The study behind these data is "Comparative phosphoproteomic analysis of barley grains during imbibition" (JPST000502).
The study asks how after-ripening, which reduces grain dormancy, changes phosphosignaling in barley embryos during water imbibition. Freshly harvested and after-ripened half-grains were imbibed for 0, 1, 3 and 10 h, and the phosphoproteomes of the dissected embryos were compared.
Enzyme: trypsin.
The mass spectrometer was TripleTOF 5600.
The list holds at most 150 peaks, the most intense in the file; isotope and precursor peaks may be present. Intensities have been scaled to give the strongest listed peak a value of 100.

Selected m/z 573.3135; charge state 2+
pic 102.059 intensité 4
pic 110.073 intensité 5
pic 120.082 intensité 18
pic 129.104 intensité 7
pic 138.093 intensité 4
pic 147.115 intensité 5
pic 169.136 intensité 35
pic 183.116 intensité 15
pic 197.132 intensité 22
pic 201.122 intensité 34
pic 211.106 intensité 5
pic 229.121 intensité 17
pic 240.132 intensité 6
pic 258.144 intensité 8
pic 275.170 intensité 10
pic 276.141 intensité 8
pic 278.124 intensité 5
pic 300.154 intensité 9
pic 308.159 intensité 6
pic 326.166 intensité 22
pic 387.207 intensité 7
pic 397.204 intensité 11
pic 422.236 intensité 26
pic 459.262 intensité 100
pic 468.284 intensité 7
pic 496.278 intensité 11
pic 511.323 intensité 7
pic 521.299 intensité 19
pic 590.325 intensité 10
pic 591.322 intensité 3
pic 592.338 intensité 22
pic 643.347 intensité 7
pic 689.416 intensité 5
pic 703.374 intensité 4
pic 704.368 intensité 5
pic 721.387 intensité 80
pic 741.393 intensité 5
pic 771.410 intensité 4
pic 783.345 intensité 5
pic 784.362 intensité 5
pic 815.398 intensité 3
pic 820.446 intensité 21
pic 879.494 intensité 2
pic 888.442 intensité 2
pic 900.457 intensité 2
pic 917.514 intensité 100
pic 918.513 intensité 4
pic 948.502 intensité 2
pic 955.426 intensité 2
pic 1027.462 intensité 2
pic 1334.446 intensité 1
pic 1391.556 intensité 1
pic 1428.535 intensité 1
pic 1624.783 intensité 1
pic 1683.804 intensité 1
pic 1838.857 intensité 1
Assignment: EVPVEAVFQK
Chance of being right: 99%
Precursor error: -0.3 ppm; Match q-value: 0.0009; Measured neutral mass: 1144.612 Da; Order not fixed by the main ion series: E1-V2
What each peak is:
| m/z | ion |
|---|---|
| 120.082 | imm. F |
| 147.115 | y1 |
| 201.122 | a2 |
| 211.106 | b2-H2O |
| 229.121 | b2 |
| 258.144 | y2-NH3 |
| 275.170 | y2 |
| 300.154 | int(VEA) |
| 308.159 | b3-H2O |
| 326.166 | b3 |
| 397.204 | int(PVEA) |
| 422.236 | y3 |
| 459.262 | y8^2+ |
| 496.278 | int(PVEAV) |
| 521.299 | y4 |
| 592.338 | y5 |
| 643.347 | int(PVEAVF) |
| 703.374 | y6-H2O |
| 704.368 | y6-NH3 |
| 721.387 | y6 |
| 820.446 | y7 |
| 917.514 | y8 |
| 918.513 | y8 isotope |